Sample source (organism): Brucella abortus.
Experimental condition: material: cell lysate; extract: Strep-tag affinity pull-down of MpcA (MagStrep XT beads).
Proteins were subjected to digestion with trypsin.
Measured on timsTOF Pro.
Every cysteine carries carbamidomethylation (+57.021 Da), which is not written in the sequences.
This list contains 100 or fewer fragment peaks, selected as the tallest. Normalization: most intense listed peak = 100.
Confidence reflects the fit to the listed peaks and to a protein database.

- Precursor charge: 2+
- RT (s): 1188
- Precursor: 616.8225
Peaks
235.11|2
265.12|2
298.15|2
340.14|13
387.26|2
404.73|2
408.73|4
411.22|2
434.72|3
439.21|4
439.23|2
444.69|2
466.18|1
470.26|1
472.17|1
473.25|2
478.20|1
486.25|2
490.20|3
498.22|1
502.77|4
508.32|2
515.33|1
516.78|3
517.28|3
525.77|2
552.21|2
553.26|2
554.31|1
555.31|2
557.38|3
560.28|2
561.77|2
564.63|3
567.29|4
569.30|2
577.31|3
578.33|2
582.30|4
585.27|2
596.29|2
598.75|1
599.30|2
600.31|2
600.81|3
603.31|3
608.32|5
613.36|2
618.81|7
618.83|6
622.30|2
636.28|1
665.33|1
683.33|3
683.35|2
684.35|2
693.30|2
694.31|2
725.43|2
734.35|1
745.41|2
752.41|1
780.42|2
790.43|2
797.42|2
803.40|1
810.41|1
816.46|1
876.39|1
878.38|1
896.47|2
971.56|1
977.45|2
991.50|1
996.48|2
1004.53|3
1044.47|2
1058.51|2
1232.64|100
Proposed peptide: VETCIDAIRR, fairly confident
Modified residues: only the fixed ones
Calculated monoisotopic mass: 1231.6343 Da
Precursor error: -3.1 ppm
Matched intensity: 43%
Bonds covered: 5 of 9
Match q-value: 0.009
Source protein: Acetylglutamate kinase (argB, Q576T8)
Species: Brucella abortus
Neutral mass: 1231.630 Da
Stretches of unproven order: T3-C4, I5-D6, A7-R9
Ion assignments: 515.33: y4, 1004.53: y8, 502.77: y8^2+, 567.29: y9^2+, 490.20: b4, 1058.51: b9, 725.43: y6-H2O, 585.27: b5-H2O, 1232.64: prec